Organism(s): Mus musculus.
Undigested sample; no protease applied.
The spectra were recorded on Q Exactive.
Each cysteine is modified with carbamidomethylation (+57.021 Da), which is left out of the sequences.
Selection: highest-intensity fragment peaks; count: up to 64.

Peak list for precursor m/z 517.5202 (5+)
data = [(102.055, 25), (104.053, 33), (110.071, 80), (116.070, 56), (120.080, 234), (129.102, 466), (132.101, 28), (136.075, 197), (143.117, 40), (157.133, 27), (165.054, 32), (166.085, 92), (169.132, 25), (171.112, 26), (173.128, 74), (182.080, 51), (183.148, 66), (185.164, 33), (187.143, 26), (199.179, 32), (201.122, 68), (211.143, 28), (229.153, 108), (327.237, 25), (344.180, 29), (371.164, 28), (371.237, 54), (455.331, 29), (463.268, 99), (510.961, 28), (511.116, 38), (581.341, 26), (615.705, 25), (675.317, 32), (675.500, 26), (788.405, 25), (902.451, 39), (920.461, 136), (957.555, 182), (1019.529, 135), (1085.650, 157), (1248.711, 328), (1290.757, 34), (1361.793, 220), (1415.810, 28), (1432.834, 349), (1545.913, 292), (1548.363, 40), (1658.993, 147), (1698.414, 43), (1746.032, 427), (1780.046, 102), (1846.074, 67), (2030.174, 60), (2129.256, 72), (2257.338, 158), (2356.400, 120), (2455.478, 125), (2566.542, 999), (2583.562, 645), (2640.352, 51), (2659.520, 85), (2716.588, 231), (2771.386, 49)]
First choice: KVVKVANVSLLALYKGKKERPRS
ID confidence: 99%
Alternative assignments: n/a
Mods: none
Elemental formula: C117H207N35O30
Precursor error: -3.9 ppm
Share of listed intensity explained: 48%
Bonds covered: 14 of 22
Stretches of unproven order: A6-N7, G16-S23
Ions assigned: {"E immonium": 102.055, "Y immonium": 136.075, "b2-NH3": 211.143, "b3": 327.237, "b4": 455.331, "y16+++": 615.705, "y8": 957.555, "y9": 1085.650, "y10": 1248.711, "y11": 1361.793, "y12-NH3": 1415.810, "y12": 1432.834, "y13": 1545.913, "y14": 1658.993, "y15": 1746.032, "y18": 2030.174, "y19": 2129.256, "y20": 2257.338, "y21": 2356.400, "y22": 2455.478, "parent": 2583.562}